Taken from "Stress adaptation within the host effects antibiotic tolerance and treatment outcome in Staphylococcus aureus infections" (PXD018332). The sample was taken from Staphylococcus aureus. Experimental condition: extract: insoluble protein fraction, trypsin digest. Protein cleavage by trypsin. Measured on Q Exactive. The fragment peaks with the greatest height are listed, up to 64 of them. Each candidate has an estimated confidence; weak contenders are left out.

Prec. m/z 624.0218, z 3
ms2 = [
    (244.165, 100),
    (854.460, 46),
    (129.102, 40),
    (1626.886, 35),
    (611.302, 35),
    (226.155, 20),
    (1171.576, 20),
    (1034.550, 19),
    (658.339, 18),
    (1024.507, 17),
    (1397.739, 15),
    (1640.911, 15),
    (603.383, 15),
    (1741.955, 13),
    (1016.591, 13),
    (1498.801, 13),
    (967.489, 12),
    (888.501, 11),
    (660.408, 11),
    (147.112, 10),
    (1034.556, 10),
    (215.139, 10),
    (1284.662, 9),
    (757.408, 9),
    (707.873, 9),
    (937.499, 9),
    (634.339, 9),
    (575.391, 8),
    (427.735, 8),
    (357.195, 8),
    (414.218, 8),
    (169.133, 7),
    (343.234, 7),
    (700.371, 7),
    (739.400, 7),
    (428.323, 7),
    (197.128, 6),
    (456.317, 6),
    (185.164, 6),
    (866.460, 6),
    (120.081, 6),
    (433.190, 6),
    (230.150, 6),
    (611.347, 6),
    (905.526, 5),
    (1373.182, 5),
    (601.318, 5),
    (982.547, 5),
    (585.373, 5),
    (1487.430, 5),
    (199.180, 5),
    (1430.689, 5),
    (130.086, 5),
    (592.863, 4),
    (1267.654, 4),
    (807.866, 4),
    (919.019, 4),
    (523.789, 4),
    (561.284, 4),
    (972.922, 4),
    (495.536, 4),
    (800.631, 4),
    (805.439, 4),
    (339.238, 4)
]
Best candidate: KTLLFGPMKPVGLEDPK (99%)
Mods: none | Precursor mass error: +0.1 ppm | Matched intensity: 71% | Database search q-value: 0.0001 | Protein: Methylenetetrahydrofolate--tRNA-(uracil-5-)-methyltransferase TrmFO (trmFO, P64234) | Protein positions: 237-253 | Species: Staphylococcus aureus | Precursor neutral mass: 1869.044 Da
Ions assigned: imm(F) = 120.081; y(1)-H2O = 129.102; y(1)-NH3 = 130.086; y(1) = 147.112; internal PV-CO = 169.133; internal PV = 197.128; internal TL = 215.139; y(2)-H2O = 226.155; b(2) = 230.150; y(2) = 244.165; b(3) = 343.234; internal PMK = 357.195; internal GPMK = 414.218; y(8)²⁺ = 427.735; a(4) = 428.323; internal FGPM = 433.190; b(4) = 456.317; a(5) = 575.391; b(5)-H2O = 585.373; y(5) = 601.318; b(5) = 603.383; internal PVGLED = 611.302; y(12)²⁺ = 634.339; y(6) = 658.339; b(6) = 660.408; y(13)²⁺ = 707.873; y(7)-H2O = 739.400; y(7) = 757.408; b(15)-NH3²⁺ = 805.439; y(8) = 854.460; b(8) = 888.501; y(9) = 982.547; b(9) = 1016.591; b(15) = 1626.886; y(15) = 1640.911; y(16) = 1741.955